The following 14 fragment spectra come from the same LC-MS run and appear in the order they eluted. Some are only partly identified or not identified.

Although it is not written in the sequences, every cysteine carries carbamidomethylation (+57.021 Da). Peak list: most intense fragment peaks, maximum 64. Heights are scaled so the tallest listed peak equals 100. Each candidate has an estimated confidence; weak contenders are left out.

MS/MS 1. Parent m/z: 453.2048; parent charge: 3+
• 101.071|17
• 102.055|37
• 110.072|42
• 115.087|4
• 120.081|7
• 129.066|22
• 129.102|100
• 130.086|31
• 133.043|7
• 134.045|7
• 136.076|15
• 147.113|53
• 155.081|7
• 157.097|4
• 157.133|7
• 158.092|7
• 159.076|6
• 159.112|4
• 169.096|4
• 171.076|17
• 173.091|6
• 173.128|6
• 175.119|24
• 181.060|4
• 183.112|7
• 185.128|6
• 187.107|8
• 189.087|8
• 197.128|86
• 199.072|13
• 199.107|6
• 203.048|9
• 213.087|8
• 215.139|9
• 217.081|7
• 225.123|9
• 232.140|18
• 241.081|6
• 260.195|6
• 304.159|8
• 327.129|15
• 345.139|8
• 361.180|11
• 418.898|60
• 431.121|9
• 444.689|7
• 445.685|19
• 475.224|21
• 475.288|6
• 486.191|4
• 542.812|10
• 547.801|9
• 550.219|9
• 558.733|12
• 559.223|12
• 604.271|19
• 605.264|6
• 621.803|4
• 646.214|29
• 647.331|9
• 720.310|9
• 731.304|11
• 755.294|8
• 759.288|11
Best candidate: unknown
Observed mass: 1356.593 Da

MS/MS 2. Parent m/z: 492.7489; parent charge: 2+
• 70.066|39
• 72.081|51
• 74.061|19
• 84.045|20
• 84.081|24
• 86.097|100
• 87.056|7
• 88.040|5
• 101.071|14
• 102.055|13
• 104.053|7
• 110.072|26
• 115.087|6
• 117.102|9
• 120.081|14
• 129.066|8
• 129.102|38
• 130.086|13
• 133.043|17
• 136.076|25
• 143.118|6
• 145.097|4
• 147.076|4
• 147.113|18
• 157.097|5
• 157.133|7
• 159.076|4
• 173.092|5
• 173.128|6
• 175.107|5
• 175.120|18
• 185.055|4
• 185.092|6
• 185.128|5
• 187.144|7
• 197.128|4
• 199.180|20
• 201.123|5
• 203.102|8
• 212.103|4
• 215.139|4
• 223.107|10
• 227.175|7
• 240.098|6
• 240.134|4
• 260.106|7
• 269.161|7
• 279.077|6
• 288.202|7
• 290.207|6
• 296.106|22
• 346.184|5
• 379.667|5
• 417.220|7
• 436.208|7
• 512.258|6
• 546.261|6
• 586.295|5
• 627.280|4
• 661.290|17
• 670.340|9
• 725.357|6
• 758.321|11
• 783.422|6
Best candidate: LLMDHEAR [more likely than not]
Observed mass: 983.483 Da
Labelled peaks: 84.045 imm. E-H2O, 86.097 imm. L/I, 88.040 imm. D, 102.055 imm. E, 104.053 imm. M, 110.072 imm. H, 175.120 y1, 199.180 a2, 227.175 b2, 379.667 y6^2, 436.208 y7^2, 512.258 y4, 627.280 y5, 758.321 y6

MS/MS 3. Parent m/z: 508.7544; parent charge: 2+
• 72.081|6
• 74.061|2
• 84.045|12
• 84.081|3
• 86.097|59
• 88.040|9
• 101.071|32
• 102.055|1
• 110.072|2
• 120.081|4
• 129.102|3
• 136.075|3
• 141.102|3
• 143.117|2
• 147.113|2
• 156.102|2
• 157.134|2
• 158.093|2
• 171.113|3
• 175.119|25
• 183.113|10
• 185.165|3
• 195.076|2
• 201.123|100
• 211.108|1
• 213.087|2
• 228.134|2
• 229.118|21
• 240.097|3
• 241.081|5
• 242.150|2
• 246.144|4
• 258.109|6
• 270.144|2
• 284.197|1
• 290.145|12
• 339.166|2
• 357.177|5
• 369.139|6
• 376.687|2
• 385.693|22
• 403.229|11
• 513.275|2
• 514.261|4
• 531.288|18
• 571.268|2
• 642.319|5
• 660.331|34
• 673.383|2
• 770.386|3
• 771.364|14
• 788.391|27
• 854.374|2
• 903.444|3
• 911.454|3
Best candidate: DLQEQLDR [almost certain]
Calculated mass: 1015.4934 Da; Explained intensity: 83%; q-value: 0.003; Observed mass: 1015.494 Da; Stretches of unproven order: D1-L2
Labelled peaks: 84.045 imm. E-H2O, 86.097 imm. L/I, 88.040 a1, 101.071 imm. Q, 102.055 imm. E, 158.093 y1-NH3, 175.119 y1, 201.123 a2, 211.108 b2-H2O, 229.118 b2, 240.097 internal QE-H2O, 242.150 internal LQ, 258.109 internal QE, 290.145 y2, 339.166 b3-H2O, 357.177 b3, 385.693 y6-H2O^2, 403.229 y3, 513.275 y4-H2O, 514.261 y4-NH3, 531.288 y4, 642.319 y5-H2O, 660.331 y5, 771.364 y6-NH3, 788.391 y6

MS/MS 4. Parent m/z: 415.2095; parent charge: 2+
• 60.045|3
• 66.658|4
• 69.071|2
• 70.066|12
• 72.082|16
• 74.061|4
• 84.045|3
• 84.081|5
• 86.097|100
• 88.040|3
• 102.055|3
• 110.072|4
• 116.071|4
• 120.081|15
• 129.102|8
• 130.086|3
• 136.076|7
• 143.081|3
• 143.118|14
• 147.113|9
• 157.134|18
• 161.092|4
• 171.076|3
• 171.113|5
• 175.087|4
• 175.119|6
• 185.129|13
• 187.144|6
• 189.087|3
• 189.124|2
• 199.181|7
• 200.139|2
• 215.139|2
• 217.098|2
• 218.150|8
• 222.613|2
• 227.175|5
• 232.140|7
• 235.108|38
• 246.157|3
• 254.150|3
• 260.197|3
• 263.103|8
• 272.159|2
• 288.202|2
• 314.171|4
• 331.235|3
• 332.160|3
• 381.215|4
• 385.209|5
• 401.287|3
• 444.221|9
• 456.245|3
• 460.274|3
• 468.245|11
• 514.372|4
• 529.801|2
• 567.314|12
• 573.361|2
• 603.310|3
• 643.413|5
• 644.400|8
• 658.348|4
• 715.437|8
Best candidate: DFVSYAK [highly likely]
Calculated mass: 828.4018 Da; Explained intensity: 32%; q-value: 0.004; Observed mass: 828.404 Da; Stretches of unproven order: D1-F2
Labelled peaks: 60.045 imm. S, 72.082 imm. V, 84.081 imm. K-NH3, 88.040 a1, 120.081 imm. F, 129.102 y1-H2O, 130.086 y1-NH3, 136.076 imm. Y, 147.113 y1, 200.139 y2-H2O, 218.150 y2, 235.108 a2, 263.103 b2, 381.215 y3, 468.245 y4, 567.314 y5
Probable second peptide in the scan: IAAIEAIK/2 at m/z 414.76, with 185.129 b2, 260.197 y2, 331.235 y3, 460.274 y4, 573.361 y5, 644.400 y6, 715.437 y7

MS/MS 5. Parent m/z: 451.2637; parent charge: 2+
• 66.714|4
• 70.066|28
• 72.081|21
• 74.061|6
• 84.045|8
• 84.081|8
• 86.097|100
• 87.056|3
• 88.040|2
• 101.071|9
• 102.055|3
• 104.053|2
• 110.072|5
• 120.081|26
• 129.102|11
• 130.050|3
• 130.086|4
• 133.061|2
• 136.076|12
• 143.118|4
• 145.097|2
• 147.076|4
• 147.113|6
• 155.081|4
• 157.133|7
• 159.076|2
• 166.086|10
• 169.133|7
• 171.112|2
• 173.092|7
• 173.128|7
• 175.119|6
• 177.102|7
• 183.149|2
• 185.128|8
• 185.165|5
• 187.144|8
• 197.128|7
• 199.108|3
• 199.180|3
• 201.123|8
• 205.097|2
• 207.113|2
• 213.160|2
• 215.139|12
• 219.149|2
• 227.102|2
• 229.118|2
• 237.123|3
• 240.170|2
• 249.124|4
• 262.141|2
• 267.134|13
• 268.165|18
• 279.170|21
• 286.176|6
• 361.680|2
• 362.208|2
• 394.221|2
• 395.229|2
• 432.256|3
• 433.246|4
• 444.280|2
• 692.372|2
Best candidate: not identified
Observed mass: 900.513 Da

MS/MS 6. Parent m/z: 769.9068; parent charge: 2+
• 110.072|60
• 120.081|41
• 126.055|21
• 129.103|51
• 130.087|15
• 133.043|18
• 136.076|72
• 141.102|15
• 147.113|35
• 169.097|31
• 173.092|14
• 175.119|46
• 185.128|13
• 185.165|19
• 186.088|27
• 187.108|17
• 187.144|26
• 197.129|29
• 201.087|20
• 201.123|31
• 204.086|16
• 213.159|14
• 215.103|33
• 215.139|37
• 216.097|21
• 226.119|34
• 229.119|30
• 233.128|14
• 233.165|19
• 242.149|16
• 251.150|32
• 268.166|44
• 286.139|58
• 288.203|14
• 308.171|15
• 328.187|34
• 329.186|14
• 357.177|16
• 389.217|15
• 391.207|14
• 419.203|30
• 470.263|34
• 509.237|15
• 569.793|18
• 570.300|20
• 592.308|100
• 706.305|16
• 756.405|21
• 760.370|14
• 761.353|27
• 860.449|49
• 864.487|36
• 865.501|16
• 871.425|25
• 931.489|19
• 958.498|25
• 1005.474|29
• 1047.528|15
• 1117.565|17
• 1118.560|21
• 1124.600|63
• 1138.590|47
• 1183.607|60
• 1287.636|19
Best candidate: LTAEPYPSPLPPEK [highly likely]
Calculated mass: 1537.8028 Da; Explained intensity: 24%; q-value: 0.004; Observed mass: 1537.799 Da; Stretches of unproven order: L1-T2, A3-E4, P5-Y6, P7-L10, P11-E13
Labelled peaks: 129.103 y1-H2O, 130.087 y1-NH3, 136.076 imm. Y, 147.113 y1, 187.144 a2, 197.129 b2-H2O, 215.139 b2, 268.166 b3-H2O, 470.263 y4, 864.487 y8, 1124.600 y10
Probable second peptide in the scan: DLGAPQDQGEVAALR/2 at m/z 770.39, with 175.119 y1, 229.119 b2, 286.139 b3, 288.203 y2, 357.177 b4, 958.498 y9, 1183.607 y11

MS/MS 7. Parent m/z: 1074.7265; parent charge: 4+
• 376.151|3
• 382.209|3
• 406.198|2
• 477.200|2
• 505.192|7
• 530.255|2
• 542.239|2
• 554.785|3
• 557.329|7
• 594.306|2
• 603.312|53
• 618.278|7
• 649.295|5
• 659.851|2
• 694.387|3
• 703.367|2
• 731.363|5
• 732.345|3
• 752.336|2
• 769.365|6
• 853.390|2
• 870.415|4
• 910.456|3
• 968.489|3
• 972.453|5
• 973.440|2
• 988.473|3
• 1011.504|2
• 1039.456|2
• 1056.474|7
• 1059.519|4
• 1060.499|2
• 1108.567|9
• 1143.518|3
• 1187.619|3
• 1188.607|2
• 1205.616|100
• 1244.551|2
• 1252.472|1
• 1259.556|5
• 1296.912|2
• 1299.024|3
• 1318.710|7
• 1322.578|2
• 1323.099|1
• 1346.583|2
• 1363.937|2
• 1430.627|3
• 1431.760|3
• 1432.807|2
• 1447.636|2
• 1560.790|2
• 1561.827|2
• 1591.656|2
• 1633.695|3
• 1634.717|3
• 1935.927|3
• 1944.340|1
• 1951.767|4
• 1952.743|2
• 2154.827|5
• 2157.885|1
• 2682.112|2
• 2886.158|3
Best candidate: unknown
Observed mass: 4294.877 Da

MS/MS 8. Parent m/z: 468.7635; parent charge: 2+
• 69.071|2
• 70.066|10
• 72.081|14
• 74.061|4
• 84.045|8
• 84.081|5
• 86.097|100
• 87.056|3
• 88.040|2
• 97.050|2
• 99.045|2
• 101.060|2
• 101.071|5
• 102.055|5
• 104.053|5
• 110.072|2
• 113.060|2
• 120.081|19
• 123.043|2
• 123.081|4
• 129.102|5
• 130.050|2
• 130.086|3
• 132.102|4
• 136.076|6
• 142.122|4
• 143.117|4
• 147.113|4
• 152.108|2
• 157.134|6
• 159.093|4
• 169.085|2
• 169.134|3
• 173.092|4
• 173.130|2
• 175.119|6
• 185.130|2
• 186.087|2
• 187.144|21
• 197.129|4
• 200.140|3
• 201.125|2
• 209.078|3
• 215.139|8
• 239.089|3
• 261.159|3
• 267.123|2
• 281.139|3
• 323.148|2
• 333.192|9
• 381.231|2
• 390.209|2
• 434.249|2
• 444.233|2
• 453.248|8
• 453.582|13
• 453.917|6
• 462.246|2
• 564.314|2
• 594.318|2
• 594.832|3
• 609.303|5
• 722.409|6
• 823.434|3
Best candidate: LTIFEWK [less likely]; or ITIFEWK [less likely]
These differ only by I and L, which have the same mass.
Observed mass: 935.512 Da
Labelled peaks, taking the likeliest candidate: 74.061 imm. T, 84.045 imm. E-H2O, 84.081 imm. K-NH3, 86.097 imm. L/I, 102.055 imm. E, 120.081 imm. F, 129.102 y1-H2O, 130.086 y1-NH3, 147.113 y1, 159.093 imm. W, 187.144 a2, 197.129 b2-H2O, 215.139 b2, 261.159 internal IF, 333.192 y2, 609.303 y4, 823.434 y6

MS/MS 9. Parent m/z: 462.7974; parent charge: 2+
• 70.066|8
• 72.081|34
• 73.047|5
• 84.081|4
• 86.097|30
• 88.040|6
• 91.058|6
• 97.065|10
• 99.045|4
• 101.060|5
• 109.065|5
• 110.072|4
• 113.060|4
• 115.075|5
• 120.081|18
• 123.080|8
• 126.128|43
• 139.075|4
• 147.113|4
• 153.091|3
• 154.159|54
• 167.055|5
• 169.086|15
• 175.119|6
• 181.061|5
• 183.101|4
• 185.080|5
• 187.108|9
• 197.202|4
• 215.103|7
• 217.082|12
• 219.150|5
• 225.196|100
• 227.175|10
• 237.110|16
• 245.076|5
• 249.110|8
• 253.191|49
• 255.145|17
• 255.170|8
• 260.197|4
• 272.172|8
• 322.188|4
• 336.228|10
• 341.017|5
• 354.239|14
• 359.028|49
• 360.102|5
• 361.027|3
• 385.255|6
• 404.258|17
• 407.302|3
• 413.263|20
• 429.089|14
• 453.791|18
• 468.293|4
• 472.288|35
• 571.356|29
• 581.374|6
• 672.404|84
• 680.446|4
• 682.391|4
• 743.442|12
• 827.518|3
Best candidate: no peptide assigned
Observed mass: 923.580 Da

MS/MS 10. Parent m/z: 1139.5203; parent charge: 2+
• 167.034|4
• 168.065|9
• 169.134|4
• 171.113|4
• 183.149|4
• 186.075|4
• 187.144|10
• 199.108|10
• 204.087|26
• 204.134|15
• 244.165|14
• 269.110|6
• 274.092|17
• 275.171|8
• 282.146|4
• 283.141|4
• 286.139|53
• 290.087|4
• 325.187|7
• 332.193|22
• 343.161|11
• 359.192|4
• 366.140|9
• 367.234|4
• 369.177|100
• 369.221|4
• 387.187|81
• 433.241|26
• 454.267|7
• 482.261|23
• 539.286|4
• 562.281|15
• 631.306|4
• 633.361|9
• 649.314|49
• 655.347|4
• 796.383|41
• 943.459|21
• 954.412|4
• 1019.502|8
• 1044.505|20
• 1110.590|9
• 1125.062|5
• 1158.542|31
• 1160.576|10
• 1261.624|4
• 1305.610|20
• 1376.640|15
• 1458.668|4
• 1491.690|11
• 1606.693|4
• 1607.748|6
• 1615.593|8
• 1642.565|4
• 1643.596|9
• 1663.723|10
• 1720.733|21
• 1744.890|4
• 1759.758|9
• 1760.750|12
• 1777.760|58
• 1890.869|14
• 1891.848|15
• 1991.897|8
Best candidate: no confident match
Observed mass: 2277.026 Da

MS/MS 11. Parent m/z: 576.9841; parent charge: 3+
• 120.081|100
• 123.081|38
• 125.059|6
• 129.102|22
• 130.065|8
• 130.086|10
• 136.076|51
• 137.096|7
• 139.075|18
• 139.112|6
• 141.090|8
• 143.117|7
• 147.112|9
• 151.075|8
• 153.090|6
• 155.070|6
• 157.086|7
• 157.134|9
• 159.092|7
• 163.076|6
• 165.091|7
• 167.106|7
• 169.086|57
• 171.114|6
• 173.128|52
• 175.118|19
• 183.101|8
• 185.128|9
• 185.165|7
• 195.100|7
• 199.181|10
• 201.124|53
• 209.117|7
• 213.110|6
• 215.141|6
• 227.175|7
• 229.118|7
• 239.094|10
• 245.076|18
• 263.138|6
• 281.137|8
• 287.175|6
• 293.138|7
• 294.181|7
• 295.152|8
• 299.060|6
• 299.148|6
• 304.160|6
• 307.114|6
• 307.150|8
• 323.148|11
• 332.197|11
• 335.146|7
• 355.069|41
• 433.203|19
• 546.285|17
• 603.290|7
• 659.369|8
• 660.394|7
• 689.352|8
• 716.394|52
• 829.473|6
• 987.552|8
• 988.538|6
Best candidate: SLVVDDLGTLGLIEER [more likely than not]; or SLVVDDLGTIGLIEER [less likely]
These differ only by I and L, which have the same mass.
Observed mass: 1727.930 Da
Labelled peaks, taking the likeliest candidate: 173.128 a2, 175.118 y1, 201.124 b2, 304.160 y2, 433.203 y3, 546.285 y4, 659.369 y5, 716.394 y6, 829.473 y7, 987.552 y9

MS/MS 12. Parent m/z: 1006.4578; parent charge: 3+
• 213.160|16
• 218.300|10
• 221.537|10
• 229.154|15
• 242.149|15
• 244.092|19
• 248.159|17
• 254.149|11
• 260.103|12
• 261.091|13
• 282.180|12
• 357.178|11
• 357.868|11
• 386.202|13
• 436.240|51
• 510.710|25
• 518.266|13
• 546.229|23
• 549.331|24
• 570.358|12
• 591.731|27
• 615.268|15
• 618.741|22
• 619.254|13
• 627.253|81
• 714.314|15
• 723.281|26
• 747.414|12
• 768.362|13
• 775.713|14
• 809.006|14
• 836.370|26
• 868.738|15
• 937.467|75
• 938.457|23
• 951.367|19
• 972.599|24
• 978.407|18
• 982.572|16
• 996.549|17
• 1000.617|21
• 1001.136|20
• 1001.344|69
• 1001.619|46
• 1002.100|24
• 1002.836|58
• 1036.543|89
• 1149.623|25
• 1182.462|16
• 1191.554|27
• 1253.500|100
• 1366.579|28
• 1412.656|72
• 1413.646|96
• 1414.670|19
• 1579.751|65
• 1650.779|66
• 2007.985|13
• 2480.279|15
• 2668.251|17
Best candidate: unknown
Observed mass: 3016.352 Da

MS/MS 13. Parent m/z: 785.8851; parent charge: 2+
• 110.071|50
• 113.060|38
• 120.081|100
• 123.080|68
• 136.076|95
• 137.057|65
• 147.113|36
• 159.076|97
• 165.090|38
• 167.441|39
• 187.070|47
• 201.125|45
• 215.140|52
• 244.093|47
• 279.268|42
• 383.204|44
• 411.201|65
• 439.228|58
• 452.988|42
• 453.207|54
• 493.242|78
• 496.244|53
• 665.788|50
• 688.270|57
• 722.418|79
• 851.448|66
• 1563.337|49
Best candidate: DAGTDFLEILADYK [highly likely]
Calculated mass: 1569.7563 Da; Explained intensity: 40%; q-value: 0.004; Observed mass: 1569.756 Da; Stretches of unproven order: D1-A2, T4-L7, A11-Y13
Labelled peaks: 120.081 imm. F, 136.076 imm. Y, 147.113 y1, 159.076 a2, 187.070 b2, 244.093 b3, 496.244 y4, 722.418 y6, 851.448 y7

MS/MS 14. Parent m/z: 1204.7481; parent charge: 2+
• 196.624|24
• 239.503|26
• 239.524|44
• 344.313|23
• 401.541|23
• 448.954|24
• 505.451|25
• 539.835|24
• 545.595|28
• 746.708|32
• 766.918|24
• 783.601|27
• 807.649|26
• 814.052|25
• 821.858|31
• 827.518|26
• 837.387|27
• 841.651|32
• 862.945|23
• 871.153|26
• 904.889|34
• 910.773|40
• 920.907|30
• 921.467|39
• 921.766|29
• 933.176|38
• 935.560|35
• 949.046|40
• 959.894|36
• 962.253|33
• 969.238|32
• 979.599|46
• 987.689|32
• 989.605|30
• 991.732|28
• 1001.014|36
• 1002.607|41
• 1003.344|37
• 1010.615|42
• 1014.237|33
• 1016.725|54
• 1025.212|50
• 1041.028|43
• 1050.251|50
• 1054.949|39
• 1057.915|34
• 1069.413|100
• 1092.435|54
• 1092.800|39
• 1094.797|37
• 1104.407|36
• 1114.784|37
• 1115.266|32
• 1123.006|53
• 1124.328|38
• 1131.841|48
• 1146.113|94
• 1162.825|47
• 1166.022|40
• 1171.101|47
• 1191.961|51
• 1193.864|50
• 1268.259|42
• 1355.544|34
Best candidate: no confident match
Observed mass: 2407.482 Da

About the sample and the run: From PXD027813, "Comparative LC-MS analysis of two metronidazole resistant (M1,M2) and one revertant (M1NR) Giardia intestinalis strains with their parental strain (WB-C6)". The sample derives from Giardia lamblia ATCC 50803. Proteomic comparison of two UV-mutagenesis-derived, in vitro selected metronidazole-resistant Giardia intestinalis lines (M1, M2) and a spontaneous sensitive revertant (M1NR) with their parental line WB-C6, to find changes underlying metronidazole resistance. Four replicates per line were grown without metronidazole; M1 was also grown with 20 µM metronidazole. The sample: material: trophozoite cells; medium: TYI-S-33; strain: WB-C6; genotype: parental, metronidazole sensitive. Proteins were digested with trypsin. Precursors were fragmented using HCD; instrument: Q Exactive Plus.